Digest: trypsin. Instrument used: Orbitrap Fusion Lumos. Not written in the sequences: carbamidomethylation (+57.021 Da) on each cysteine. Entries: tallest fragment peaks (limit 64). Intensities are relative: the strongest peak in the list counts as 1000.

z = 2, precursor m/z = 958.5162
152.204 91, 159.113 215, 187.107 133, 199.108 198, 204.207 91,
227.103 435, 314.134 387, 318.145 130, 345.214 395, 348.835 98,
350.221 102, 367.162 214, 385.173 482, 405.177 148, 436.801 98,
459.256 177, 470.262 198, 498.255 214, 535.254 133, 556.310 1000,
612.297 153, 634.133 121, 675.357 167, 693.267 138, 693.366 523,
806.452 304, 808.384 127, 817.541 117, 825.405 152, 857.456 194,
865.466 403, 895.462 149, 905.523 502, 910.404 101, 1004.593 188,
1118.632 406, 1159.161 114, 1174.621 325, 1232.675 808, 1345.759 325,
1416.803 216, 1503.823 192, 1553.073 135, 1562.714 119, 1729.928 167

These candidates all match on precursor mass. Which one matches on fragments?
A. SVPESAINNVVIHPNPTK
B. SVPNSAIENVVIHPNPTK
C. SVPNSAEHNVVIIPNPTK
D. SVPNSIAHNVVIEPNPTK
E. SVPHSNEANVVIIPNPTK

Answer A: SVPESAINNVVIHPNPTK. Tally of matched b and y ions: 15 for A, 11 for B, 6 for C, 6 for D and 6 for E.

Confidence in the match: secure, 99%
Annotated peaks: 159.113 [a2], 187.107 [b2], 199.108 [int(PT)], 227.103 [int(PE)], 314.134 [int(PES)], 345.214 [y3], 350.221 [int(VIH)], 385.173 [int(PESA)], 459.256 [y4], 498.255 [int(PESAI)], 556.310 [y5], 612.297 [int(PESAIN)], 675.357 [y6-18], 693.366 [y6], 806.452 [y7], 865.466 [y16^2+], 905.523 [y8], 1004.593 [y9], 1118.632 [y10], 1232.675 [y11], 1345.759 [y12], 1416.803 [y13], 1503.823 [y14], 1729.928 [y16]